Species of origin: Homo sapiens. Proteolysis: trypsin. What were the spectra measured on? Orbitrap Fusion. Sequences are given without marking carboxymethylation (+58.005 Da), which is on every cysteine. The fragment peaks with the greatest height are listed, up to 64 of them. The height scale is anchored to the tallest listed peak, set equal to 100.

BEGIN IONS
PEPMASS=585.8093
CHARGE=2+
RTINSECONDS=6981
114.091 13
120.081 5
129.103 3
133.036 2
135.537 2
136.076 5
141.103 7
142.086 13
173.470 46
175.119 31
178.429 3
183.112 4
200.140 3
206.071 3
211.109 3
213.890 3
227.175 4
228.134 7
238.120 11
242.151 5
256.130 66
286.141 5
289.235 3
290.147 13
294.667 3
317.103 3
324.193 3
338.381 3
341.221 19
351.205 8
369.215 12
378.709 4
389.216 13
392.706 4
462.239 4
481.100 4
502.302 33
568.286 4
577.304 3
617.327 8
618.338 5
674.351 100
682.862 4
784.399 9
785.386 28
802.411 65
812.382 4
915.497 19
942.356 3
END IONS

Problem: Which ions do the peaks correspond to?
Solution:
175.12,y1
290.15,y2
389.22,y3
502.30,y4
617.33,y5
674.35,y6
802.41,y7
915.50,y8
142.09,b1
256.13,b2
369.22,b3
784.40,y7-H2O
785.39,y7-NH3
392.71,y7-H2O++
238.12,b2-H2O
351.21,b3-H2O
114.09,a1
228.13,a2
341.22,a3
577.30,prec-NH3++
242.15,internal LQ
286.14,internal GDI

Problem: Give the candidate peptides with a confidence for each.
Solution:
1. (+27.99)-INLQGDIVDR (good, 85%)

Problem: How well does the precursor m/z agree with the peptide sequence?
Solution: With a calculated m/z of 585.8093, the error comes to 0.0 ppm.

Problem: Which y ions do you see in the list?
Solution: y1, y2, y3, y4, y5, y6, y7 and y8.

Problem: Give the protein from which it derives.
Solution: Alpha-adducin (ADD1, P35611), residues 200 to 209.